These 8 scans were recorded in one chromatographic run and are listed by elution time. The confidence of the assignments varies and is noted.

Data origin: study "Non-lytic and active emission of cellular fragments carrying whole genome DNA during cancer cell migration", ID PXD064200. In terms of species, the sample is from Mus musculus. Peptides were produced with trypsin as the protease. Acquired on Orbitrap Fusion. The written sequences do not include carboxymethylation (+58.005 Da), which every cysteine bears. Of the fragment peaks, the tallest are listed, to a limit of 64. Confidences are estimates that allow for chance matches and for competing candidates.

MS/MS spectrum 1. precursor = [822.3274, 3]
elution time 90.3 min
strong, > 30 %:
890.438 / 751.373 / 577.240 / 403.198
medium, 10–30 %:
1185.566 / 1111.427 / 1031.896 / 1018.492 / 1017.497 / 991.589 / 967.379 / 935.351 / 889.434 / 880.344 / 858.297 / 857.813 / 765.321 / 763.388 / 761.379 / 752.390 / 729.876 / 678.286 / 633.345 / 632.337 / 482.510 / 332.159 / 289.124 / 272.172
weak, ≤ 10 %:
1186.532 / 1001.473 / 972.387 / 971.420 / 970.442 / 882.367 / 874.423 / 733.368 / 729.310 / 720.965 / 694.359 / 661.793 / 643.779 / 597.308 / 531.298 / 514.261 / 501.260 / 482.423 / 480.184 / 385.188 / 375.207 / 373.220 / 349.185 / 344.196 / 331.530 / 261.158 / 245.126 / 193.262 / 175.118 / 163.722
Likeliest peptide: APFSPPPGPPCCSGSSDSTPGCSR (99%)
Annotated peaks: y1 175.118; y2-NH3 245.126; y5(2+) 289.124; int PFS 332.159; int PPPG 349.185; b4-H2O 385.188; b4 403.198; y4 480.184; y5 577.240; b6 597.308; y6 678.286; b7 694.359; b8-H2O 733.368; b8 751.373; y7 765.321; y16(2+) 857.813; y8 880.344; y9 967.379; y20(2+) 1031.896; y11 1111.427

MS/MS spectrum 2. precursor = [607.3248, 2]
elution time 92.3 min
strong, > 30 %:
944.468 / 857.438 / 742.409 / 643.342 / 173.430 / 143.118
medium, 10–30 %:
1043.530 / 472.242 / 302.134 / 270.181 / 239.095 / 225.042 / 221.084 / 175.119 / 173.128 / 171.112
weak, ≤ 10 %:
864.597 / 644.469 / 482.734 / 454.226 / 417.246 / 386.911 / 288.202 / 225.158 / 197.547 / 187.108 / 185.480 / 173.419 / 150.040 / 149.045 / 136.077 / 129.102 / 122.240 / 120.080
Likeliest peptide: GLVSDVPEELR (99%)
Taxon: Mus musculus
Annotated peaks: a2 143.118; b2 171.112; y1 175.119; int VS 187.108; b3 270.181; y2 288.202; int VSD 302.134; y3 417.246; b5-H2O 454.226; b5 472.242; y5 643.342; y6 742.409; y7 857.438; y8 944.468; y9 1043.530

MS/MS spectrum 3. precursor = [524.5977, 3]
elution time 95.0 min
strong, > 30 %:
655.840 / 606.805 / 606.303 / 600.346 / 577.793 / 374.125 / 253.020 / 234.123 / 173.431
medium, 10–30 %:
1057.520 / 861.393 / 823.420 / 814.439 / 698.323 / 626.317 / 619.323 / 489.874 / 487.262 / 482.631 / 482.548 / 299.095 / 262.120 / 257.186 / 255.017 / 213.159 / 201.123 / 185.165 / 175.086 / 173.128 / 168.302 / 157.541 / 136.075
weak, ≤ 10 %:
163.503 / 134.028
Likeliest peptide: NFVGPPHFQVICR (90%)
Taxon: Mus musculus
Annotated peaks: a2 234.123; b2 262.120; y9(2+) 577.793; y10(2+) 606.303; y10(2+) 13C 606.805; y11(2+) 655.840; y6 823.420; y8 1057.520

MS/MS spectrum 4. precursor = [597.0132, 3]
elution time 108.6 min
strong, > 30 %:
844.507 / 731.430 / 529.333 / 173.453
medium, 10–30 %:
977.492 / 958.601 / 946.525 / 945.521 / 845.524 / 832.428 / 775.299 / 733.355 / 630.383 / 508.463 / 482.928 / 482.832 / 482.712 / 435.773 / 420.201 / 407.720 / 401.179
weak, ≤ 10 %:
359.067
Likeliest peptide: WKGPYTVLLTTPTALK (90%)
Annotated peaks: b7-H2O(2+) 407.720; y5 529.333; y6 630.383; y7 731.430; b6 733.355; b7 832.428; y8 844.507; b8 945.521; b8 13C 946.525

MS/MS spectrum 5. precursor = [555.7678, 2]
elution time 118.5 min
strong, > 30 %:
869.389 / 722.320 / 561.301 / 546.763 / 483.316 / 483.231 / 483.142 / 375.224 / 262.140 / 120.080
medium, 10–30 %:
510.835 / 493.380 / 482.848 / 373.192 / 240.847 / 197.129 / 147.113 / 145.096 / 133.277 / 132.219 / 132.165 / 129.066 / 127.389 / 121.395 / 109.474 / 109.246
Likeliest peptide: QLFCWIDK (50%); alternatively QLFCWLDK (50%)
Leucine and isoleucine cannot be told apart here.
Annotated peaks (best match): imm. F 120.080; y1 147.113; y2 262.140; y3 375.224; y7-NH3(2+) 483.231; parent-H2O(2+) 546.763; y4 561.301; y5 722.320; y6 869.389

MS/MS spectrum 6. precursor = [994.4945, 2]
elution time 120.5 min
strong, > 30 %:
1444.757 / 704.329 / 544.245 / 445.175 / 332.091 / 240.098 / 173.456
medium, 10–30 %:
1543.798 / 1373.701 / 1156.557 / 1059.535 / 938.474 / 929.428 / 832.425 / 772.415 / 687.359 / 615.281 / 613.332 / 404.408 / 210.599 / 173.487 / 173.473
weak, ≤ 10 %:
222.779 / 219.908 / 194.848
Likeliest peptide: [Acetyl]-ACGLVASNLNLKPGECLK (90%)
Taxon: Mus musculus
Annotated peaks: b3 332.091; b4 445.175; b5 544.245; b6 615.281; y12(2+) 687.359; y6 704.329; y14(2+) 772.415; y7 832.425; b9 929.428; y9 1059.535; b11 1156.557; y12 1373.701; y13 1444.757; y14 1543.798

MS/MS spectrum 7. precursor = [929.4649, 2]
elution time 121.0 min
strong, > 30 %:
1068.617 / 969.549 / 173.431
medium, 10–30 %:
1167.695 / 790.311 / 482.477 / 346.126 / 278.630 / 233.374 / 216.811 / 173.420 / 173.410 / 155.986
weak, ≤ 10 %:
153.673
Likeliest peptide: EDTSEEVVPVLVNNWK (90%)
Taxon: Mus musculus
Annotated peaks: b3 346.126; b7 790.311; y8 969.549; y9 1068.617; y10 1167.695

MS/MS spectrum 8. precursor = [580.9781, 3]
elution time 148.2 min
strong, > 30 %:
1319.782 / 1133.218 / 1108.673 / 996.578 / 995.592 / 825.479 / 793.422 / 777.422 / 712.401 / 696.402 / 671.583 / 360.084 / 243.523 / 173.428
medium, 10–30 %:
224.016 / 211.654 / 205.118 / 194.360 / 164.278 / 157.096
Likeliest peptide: GVCDTVLGLLDSHLIK (90%)
Taxon: Mus musculus
Annotated peaks: b2 157.096; y6 712.401; y7 825.479; y9 995.592; y10 1108.673